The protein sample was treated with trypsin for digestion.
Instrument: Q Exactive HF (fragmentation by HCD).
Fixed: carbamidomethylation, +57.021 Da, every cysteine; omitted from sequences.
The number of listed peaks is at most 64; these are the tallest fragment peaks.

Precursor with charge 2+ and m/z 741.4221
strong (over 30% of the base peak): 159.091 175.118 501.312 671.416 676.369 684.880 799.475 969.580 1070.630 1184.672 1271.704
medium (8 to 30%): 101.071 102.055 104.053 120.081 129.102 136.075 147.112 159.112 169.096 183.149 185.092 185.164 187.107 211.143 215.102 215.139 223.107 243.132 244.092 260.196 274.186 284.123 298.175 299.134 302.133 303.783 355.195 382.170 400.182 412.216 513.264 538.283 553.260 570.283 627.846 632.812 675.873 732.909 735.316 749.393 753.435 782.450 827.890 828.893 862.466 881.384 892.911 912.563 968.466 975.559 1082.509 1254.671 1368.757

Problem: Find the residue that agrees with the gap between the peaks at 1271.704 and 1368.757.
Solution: Spacing 97.053 -> proline (P), residue mass 97.053.

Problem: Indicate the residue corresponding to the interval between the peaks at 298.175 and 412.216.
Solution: The peaks are 114.041 apart, matching asparagine (N) with residue mass 114.043.

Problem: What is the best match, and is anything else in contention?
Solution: LPSNTGLQGIGGIVR (99%)

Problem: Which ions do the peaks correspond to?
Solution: {"684.880": "y14^2", "671.416": "y7", "969.580": "y10", "1271.704": "y13", "799.475": "y8", "501.312": "y5", "1070.630": "y11", "175.118": "y1", "676.369": "y14-17^2", "1184.672": "y12", "183.149": "a2", "211.143": "b2", "912.563": "y9", "185.092": "PS internal", "675.873": "y14-18^2", "732.909": "parent-17^2", "513.264": "b5", "299.134": "PSN internal", "400.182": "PSNT internal", "1254.671": "y13-17", "782.450": "y8-17", "298.175": "b3", "1368.757": "y14", "101.071": "immonium Q", "570.283": "b6", "627.846": "y13-17^2", "412.216": "b4", "274.186": "y2", "553.260": "b6-17"}

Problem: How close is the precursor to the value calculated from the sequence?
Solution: The error is -4.4 ppm, given a calculated m/z of 741.4254.